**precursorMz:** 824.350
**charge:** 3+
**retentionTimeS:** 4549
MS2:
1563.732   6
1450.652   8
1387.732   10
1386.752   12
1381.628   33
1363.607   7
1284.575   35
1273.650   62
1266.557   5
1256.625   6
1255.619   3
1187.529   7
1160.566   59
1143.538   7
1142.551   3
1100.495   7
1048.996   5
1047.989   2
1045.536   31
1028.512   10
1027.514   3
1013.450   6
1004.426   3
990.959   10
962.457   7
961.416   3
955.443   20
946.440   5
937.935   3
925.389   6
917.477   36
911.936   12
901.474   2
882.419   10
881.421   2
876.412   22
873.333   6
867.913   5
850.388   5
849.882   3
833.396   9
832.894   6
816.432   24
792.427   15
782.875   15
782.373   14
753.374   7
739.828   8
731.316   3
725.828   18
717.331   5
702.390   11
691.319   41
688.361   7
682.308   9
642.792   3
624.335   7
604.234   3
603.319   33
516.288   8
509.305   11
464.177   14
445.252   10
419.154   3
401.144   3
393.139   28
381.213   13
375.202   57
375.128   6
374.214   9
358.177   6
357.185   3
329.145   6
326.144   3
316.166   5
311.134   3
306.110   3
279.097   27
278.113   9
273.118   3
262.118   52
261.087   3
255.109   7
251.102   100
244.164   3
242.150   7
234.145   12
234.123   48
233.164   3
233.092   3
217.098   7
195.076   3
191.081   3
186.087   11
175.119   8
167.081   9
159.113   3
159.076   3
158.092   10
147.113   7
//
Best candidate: DYNASASTIS[+79.9663]PPSSMEEDKFSK (prob. 99%)
Modified residues: phosphorylation on S10
Calculated monoisotopic mass: 2470.0247 Da
Intensity explained: 47%
Protein match: Microtubule-associated protein 1B (Map1b, P15205)
Location: 1192-1213
Species: Rattus norvegicus
Order not shown by the fragments: D1-Y2, S5-A6, S7-S10
Annotation:
* 147.113 = y1
* 234.145 = y2
* 381.213 = y3
* 509.305 = y4
* 624.335 = y5
* 753.374 = y6
* 882.419 = y7
* 1013.450 = y8
* 1100.495 = y9
* 1187.529 = y10
* 1284.575 = y11
* 642.792 = y11++
* 1381.628 = y12
* 691.319 = y12++
* 925.389 = y16++
* 1004.426 = y18++
* 279.097 = b2
* 393.139 = b3
* 464.177 = b4
* 1266.557 = y11-H2O
* 1363.607 = y12-H2O
* 682.308 = y12-H2O++
* 1450.652 = y13-H3PO4
* 725.828 = y13-H3PO4++
* 1563.732 = y14-H3PO4
* 782.373 = y14-H3PO4++
* 832.894 = y15-H3PO4++
* 876.412 = y16-H3PO4++
* 911.936 = y17-H3PO4++
* 955.443 = y18-H3PO4++
* 990.959 = y19-H3PO4++
* 1047.989 = y20-H3PO4++
* 261.087 = b2-H2O
* 375.128 = b3-H2O
* 604.234 = b6-H2O
* 251.102 = a2
* 158.092 = int NA-CO
* 159.076 = int AS
* 186.087 = int NA
* 255.109 = int NAS-H2O
* 273.118 = int NAS
* 278.113 = int YN
* 306.110 = int SSM
* 782.875 = y14-H3PO4++ isotope
* 833.396 = y15-H3PO4++ isotope

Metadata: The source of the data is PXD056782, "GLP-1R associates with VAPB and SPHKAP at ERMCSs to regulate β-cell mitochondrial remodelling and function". The sample was prepared from Rattus norvegicus. The proteins had been digested by trypsin. The measurements used Q Exactive as the mass spectrometer and HCD for fragmentation.